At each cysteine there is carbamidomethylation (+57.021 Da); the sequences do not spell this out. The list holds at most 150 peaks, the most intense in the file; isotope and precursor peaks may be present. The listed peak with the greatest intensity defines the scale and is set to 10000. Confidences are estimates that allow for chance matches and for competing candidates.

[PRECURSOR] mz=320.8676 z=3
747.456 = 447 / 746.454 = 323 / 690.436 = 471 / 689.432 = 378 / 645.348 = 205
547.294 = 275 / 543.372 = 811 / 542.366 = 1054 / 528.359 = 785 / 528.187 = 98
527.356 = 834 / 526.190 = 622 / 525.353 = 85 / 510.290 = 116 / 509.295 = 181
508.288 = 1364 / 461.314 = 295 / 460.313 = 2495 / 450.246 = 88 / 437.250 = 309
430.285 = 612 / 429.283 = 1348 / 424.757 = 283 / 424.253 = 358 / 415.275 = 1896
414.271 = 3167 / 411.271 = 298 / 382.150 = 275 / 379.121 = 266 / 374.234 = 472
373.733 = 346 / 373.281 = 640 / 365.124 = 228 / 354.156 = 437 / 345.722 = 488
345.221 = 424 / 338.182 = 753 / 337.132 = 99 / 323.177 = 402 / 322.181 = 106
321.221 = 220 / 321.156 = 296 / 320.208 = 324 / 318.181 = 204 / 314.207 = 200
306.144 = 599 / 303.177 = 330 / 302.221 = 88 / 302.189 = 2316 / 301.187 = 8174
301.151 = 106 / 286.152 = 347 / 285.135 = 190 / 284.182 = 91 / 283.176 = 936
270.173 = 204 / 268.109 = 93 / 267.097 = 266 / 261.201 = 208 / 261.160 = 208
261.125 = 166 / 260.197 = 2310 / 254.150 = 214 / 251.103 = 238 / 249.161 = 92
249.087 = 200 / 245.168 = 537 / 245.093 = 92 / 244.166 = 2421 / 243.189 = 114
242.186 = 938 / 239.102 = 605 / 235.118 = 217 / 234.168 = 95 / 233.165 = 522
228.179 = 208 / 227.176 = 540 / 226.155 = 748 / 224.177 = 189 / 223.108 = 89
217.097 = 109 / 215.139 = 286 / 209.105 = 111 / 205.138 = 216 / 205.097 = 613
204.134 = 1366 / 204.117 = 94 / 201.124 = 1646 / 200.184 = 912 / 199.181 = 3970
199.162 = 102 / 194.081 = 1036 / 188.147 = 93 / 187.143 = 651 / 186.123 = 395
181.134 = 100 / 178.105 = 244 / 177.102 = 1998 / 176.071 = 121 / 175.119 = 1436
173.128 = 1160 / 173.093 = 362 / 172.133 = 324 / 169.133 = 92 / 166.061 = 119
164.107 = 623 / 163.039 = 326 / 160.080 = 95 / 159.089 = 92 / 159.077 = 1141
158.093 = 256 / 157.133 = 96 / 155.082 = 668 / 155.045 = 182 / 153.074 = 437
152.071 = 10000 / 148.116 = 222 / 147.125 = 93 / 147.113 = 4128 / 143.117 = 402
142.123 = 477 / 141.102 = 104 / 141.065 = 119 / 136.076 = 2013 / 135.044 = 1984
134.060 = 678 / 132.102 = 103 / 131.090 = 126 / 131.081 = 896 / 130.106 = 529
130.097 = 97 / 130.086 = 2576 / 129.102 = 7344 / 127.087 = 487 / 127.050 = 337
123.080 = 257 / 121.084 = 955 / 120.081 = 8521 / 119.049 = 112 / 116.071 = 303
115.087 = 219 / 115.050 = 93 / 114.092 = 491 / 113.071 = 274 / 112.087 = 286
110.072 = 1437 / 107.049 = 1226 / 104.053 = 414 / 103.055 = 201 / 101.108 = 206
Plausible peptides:
1. ITGFLKPGK [0.99]
Formula: C46H77N11O11 | Mass error: +0.6 ppm | Explained intensity: 41% | Backbone bonds with an ion: 8 of 8 | Source protein: Lipopolysaccharide-binding protein (LBP, P18428) | Taxon: Homo sapiens | Measured neutral mass: 959.581 Da | Order not fixed by the main ion series: none
Ions assigned: 101.108 (immonium K), 120.081 (immonium F), 121.084 (immonium F isotope), 129.102 (y1-H2O), 130.086 (y1-NH3), 130.106 (y1-H2O isotope), 147.113 (y1), 148.116 (y1 isotope), 186.123 (y2-H2O), 187.143 (a2), 188.147 (a2 isotope), 204.134 (y2), 205.138 (y2 isotope), 215.139 (b2), 244.166 (a3), 245.168 (a3 isotope), 254.150 (b3-H2O), 283.176 (y3-H2O), 284.182 (y3-H2O isotope), 301.187 (y3), 302.189 (y3 isotope), 306.144 (int. TGF), 318.181 (int. GFL), 345.221 (y6^2), 373.733 (y7^2), 411.271 (y4-H2O), 424.253 (y8^2), 424.757 (y8^2 isotope), 429.283 (y4), 430.285 (y4 isotope), 542.366 (y5), 689.432 (y6), 746.454 (y7)

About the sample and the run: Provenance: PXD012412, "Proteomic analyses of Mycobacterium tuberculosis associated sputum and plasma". Species listed for the study: Mycobacterium tuberculosis and Homo sapiens. The sample: extract: FASP tryptic digest. Digestion was done with trypsin. Fragmentation: HCD; instrument: Q Exactive.